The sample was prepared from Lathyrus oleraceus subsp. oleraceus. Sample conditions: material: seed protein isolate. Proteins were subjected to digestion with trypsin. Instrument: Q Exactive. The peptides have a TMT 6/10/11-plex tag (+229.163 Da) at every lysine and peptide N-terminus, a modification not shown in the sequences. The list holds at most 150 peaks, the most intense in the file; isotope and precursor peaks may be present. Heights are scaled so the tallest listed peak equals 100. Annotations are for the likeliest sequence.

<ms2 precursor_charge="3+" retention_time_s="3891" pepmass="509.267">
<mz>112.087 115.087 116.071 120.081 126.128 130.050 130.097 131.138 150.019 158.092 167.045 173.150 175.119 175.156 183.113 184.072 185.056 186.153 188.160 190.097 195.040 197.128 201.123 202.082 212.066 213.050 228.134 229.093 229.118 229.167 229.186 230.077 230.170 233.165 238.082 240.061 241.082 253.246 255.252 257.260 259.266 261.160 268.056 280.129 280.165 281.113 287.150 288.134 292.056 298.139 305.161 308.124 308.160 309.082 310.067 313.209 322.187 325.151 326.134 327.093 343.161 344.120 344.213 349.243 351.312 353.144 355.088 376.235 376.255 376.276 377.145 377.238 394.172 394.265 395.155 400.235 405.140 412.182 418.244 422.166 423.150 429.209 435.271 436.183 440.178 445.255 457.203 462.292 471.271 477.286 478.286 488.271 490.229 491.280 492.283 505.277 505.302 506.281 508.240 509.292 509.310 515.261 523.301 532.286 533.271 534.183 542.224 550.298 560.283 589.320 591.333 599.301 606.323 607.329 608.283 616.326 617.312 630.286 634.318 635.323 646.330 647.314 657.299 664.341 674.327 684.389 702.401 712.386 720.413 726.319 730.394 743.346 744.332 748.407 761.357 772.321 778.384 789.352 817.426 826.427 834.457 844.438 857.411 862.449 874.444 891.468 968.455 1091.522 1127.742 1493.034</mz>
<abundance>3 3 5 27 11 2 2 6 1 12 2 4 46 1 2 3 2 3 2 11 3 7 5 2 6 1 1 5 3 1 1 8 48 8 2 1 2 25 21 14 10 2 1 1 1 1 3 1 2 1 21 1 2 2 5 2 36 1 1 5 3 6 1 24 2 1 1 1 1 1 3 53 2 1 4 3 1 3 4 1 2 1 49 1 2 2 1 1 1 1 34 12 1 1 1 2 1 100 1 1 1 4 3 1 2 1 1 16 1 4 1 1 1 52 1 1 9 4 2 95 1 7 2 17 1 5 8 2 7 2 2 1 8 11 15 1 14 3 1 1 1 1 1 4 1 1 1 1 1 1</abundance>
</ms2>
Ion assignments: y1+ +R 175.119 | y2+ +F 322.187 | y3+ +L 435.271 | y4+ +D 550.298 | y5+ +N 664.341 | y6+ +N 778.384 | y7+ +L 891.468 | b1+ +F 377.238 | b2+ +E 506.281 | b3+ +E 635.323 | b4+ +L 748.407 | b5+ +N 862.449 | b7+ +ND 1091.522 | y1-NH3+ 158.092 | y2-NH3+ 305.161 | y3-NH3+ 418.244 | y4-H2O+ 532.286 | y4-NH3+ 533.271 | y5-H2O+ 646.330 | y5-NH3+ 647.314 | y6-NH3+ 761.357 | y7-NH3+ 874.444 | b2-H2O+ 488.271 | b3-H2O+ 617.312 | b4-H2O+ 730.394 | b5-H2O+ 844.438 | a1+ 349.243 | a2+ 478.286 | a3+ 607.329 | a4+ 720.413 | a5+ 834.457 | int(DL-CO) 201.123 | int(ND-CO) 202.082 | int(LN) 228.134 | int(NN) 229.093 | int(DL) 229.118 | int(ND) 230.077 | int(LF-CO) 233.165 | int(LF) 261.160 | int(NDL) 343.161 | int(NND) 344.120 | int(LNND) 457.203 | int(NDLF) 490.229 | immonium R-NH3 112.087 | immonium F 120.081 | intact tag 230.170 | reporter 126.128 | reporter 131.138
Rank 1: FEELNNDLFR (99%)
PTMs: only the fixed ones
Elemental formula: C66[13C]4H105N16[15N]O21
Calculated mass: 1524.7775 Da
Explained intensity: 74%
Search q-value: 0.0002
Neutral mass: 1524.779 Da
Residues the ladder does not order: none